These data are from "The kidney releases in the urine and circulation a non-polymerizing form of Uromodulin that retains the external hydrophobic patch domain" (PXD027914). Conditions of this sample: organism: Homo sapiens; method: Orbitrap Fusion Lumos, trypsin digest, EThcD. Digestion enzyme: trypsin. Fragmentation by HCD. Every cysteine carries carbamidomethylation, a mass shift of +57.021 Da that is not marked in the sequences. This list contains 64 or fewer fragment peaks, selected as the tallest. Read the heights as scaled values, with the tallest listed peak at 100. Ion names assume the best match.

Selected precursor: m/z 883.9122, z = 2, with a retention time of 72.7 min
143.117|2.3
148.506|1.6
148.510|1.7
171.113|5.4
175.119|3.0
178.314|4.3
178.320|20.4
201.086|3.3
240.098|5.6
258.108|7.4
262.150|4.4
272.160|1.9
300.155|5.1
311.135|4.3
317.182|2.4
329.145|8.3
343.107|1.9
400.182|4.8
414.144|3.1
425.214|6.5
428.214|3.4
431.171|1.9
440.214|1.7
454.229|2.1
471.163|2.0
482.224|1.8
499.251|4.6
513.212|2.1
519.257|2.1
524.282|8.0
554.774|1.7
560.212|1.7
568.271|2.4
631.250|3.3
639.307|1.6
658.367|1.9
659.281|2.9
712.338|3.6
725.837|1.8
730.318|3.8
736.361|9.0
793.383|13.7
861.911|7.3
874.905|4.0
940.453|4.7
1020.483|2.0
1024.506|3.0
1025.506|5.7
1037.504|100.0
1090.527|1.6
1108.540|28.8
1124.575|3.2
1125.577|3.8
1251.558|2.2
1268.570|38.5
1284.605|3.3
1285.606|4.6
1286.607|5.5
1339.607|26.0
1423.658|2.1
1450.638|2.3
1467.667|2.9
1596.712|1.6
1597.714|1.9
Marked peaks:
* 175.12 = y1
* 262.15 = y2
* 425.21 = y3
* 524.28 = y4
* 639.31 = y5
* 736.36 = y6
* 793.38 = y7
* 940.45 = y8
* 1037.50 = y9
* 519.26 = y9++
* 1108.54 = y10
* 554.77 = y10++
* 1268.57 = y11
* 1339.61 = y12
* 1467.67 = y13
* 1596.71 = y14
* 171.11 = b2
* 300.16 = b3
* 428.21 = b4
* 499.25 = b5
* 659.28 = b6
* 730.32 = b7
* 1020.48 = y9-NH3
* 1090.53 = y10-H2O
* 1450.64 = y13-NH3
* 482.22 = b5-NH3
* 143.12 = a2
* 272.16 = a3
* 874.91 = precursor-H2O++
* 201.09 = internal-AE
* 240.10 = internal-EQ-H2O
* 258.11 = internal-EQ
* 311.14 = internal-AEQ-H2O
* 329.15 = internal-AEQ
* 400.18 = internal-AEQA
* 431.17 = internal-QACA
* 1597.71 = y14 iso1
Potential peptides:
1. VAEQACAPFGPDVYSR: confident, 99%
Modifications: only the fixed ones
Elemental formula: C77H115N21O25S
Calculated mass: 1765.8094 Da
Explained intensity: 77%
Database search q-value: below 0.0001
Measured neutral mass: 1765.810 Da
Stretches of unproven order: V1-A2